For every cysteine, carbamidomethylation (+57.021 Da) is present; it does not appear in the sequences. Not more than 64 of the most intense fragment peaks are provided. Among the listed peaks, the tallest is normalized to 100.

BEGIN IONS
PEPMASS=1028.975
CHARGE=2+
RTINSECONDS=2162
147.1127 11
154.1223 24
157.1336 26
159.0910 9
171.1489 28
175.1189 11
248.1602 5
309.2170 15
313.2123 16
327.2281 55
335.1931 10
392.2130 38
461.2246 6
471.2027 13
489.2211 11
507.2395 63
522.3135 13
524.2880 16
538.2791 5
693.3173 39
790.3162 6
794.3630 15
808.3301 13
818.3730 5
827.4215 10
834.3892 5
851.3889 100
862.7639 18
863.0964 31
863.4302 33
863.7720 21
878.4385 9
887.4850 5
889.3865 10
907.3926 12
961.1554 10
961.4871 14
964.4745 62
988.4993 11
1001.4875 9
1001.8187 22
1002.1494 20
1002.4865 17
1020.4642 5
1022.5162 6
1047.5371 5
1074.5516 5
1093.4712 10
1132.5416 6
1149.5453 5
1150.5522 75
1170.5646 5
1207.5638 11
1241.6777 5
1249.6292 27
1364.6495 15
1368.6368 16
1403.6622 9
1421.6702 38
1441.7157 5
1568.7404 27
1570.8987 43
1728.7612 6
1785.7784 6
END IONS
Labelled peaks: y_1 147.1127 | imm(W) 159.0910 | y_2 248.1602 | y_3 335.1931 | y_4 392.2130 | b_5-H2O 471.2027 | y_5 507.2395 | y_6 693.3173 | b_8-H2O 790.3162 | y_7 794.3630 | b_8 808.3301 | y_8 851.3889 | b_9-H2O 889.3865 | b_9 907.3926 | y_9 964.4745 | prec-NH3 2+ 1020.4642 | b_10 1093.4712 | y_10-H2O 1132.5416 | y_10 1150.5522 | y_11 1249.6292 | y_13-H2O 1403.6622 | y_13 1421.6702 | y_14 1568.7404 | y_15 1728.7612 | y_16 1785.7784
Likeliest peptide: LGTGCFGDVWLGTWN(+0.98)GSTK
Match probability: 0.99
Modifications: deamidation on N15
Chemical formula: C92H133N23O29S
Backbone bonds with an ion: 15 of 18
Organism: Homo sapiens
Order not fixed by the main ion series: L1-T3, G7-D8

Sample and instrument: Sampled organism(s): Homo sapiens. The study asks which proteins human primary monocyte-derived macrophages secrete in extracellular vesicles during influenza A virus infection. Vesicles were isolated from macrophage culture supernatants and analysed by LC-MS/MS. Enzyme used for proteolysis: trypsin. Fragment ions were generated by HCD.